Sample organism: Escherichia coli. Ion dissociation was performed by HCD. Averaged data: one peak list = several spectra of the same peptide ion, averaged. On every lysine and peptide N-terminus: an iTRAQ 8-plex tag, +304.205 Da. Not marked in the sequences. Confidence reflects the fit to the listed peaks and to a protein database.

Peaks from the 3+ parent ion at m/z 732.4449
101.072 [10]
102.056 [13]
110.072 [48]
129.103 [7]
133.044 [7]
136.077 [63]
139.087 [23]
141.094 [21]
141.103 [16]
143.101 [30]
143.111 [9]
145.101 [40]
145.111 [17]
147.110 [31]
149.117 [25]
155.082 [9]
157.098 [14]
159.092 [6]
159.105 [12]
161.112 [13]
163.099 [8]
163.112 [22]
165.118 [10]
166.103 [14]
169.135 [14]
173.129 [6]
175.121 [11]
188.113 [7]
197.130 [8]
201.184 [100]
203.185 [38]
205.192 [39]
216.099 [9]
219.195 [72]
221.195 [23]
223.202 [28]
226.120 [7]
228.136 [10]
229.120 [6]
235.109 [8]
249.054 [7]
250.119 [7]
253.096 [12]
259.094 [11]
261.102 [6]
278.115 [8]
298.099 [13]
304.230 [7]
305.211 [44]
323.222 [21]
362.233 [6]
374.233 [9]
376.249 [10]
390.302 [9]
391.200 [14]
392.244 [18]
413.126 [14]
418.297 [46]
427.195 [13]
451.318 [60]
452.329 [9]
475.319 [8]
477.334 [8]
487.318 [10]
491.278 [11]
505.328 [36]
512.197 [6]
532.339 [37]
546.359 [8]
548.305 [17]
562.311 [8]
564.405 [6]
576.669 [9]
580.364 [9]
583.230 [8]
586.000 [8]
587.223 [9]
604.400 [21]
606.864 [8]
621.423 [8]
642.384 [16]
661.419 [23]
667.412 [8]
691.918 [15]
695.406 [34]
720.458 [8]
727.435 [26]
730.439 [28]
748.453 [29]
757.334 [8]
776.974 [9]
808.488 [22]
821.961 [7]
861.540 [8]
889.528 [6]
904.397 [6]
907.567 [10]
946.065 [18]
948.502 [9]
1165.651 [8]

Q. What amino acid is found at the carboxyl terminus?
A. Lysine, symbol K.

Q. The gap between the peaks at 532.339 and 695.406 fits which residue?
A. Difference 163.067, in line with tyrosine (Y) (residue mass 163.063).

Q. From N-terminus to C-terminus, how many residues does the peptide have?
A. It contains 10 residues.

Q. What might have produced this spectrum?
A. INYLVEEFKK
Estimated confidence: near certain, 99%
Lower-ranked matches: none found

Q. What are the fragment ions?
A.
m/z 451.318: y_1
m/z 580.364: y_4++
m/z 889.528: y_9++
m/z 418.297: b_1
m/z 532.339: b_2
m/z 695.406: b_3
m/z 808.488: b_4
m/z 907.567: b_5
m/z 1165.651: b_7
m/z 390.302: a_1
m/z 667.412: a_3
m/z 102.056: imm E
m/z 136.077: imm Y
m/z 305.211: whole tag
m/z 452.329: y_1 isotope

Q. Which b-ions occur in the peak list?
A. b1, b2, b3, b4, b5 and b7.

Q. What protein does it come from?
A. Chaperone protein DnaK (dnaK, P0A6Y8), residues 237 to 246.

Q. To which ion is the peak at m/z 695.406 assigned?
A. That's b_3 at m/z 695.406, in other words the first 3 residues (INY), charge 1+.

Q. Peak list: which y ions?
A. y1, y4 and y9.